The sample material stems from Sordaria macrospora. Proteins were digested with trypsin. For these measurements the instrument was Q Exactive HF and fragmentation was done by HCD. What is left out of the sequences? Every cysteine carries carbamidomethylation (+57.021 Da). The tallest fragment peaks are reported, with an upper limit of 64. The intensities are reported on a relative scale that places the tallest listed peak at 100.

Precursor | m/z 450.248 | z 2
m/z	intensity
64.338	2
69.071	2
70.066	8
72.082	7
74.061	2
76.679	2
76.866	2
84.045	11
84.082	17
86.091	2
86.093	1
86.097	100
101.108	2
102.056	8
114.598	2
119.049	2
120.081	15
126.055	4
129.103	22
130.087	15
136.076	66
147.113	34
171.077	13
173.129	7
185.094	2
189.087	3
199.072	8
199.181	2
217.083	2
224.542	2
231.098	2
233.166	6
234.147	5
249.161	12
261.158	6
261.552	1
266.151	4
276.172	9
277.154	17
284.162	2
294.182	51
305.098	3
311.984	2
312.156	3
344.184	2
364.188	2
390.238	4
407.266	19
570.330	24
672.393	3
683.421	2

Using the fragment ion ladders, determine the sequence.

Taking the precursor at m/z 450.248 with its charge of 2+, we get a neutral mass of 898.481 Da.

y fragments, read from the C-terminus, starting with one water and one proton (19.018):
y1 147.113: +128.095 = K
y2 294.182: +147.069 = F
y3 407.266: +113.084 = L/I
y4 570.330: +163.064 = Y
y5 683.421: +113.091 = L/I
Last y ion to whole peptide (MH+): 216.07 = maybe D + T, or E + S; order not shown

Combined: <gap 216.07>LYLFK. These steps give only the mass of each gap. Any L could be I.

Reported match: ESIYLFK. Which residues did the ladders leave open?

216.07 Da is ES, whose residues add up to 216.075.
The peptide's calculated mass is 898.480 Da.

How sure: 99%
Annotated peaks: 84.05 is immonium E-H2O; 84.08 is immonium K-NH3; 86.10 is immonium L/I; 101.11 is immonium K; 102.06 is a1; 120.08 is immonium F; 129.10 is y1-H2O; 130.09 is y1-NH3; 136.08 is immonium Y; 147.11 is y1; 189.09 is a2; 199.07 is b2-H2O; 217.08 is b2; 233.17 is int(LF-CO); 261.16 is int(LF); 276.17 is y2-H2O; 277.15 is y2-NH3; 294.18 is y2; 312.16 is b3-H2O; 364.19 is int(SIY); 390.24 is y3-NH3; 407.27 is y3; 570.33 is y4; 683.42 is y5